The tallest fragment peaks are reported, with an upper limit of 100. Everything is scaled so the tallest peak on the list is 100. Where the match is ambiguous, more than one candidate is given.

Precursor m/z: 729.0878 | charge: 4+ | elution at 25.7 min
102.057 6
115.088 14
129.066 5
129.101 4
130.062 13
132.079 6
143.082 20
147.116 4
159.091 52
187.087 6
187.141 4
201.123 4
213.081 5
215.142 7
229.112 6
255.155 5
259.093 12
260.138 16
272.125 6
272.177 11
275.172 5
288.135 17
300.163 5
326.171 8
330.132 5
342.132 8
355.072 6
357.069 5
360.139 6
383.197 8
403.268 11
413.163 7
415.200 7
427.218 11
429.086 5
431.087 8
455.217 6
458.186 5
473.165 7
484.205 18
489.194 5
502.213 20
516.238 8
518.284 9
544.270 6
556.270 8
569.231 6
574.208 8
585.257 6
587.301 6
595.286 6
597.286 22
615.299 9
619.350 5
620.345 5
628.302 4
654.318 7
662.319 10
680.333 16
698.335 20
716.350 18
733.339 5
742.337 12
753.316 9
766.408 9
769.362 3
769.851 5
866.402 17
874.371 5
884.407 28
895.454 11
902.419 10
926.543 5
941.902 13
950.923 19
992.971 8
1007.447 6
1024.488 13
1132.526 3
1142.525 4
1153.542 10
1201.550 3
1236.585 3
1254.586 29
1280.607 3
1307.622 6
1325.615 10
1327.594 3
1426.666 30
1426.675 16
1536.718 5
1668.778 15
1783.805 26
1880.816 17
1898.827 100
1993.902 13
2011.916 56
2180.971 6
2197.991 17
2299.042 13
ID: AAEETITWLDDNQTATEEEFTDKQK
Confidence: high
Next best: none found
Molecular formula: C124H189N31O50
Error: +0.7 ppm
Matched intensity: 68%
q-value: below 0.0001
Order not shown by the fragments: E4-T5, N12-Q13, Q24-K25
Ion assignments: {"a2": 115.088, "y1-18": 129.101, "b2": 143.082, "immonium W": 159.091, "EE internal": 259.093, "TW-28 internal": 260.138, "b3": 272.125, "y2": 275.172, "TW internal": 288.135, "AEE internal": 330.132, "EET-18 internal": 342.132, "EET internal": 360.139, "y3": 403.268, "WLD internal": 415.200, "LDDN internal": 458.186, "DDNQ internal": 473.165, "b5-18": 484.205, "b5": 502.213, "y4": 518.284, "a6": 587.301, "b6-18": 597.286, "b6": 615.299, "y5": 619.350, "y11-18(2+)": 654.318, "b7-18": 698.335, "b7": 716.350, "y18(3+)": 733.339, "y6": 766.408, "y13-17(2+)": 769.362, "b8-18": 884.407, "y7": 895.454, "b8": 902.419, "y8": 1024.488, "y9": 1153.542, "y10-18": 1236.585, "y10": 1254.586, "y11-18": 1307.622, "y11": 1325.615, "y12": 1426.666, "y13-18": 1536.718, "y14": 1668.778, "y15": 1783.805, "y16-18": 1880.816, "y16": 1898.827, "y17-18": 1993.902, "y17": 2011.916, "y18-17": 2180.971, "y18": 2197.991, "y19": 2299.042}

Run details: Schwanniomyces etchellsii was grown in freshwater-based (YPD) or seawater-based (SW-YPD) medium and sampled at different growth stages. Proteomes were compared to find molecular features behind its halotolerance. The sample: organism: Schwanniomyces etchellsii; strain: CECT 11406; material: yeast cells. The digesting enzyme was trypsin. Spectra were acquired on TripleTOF 6600+.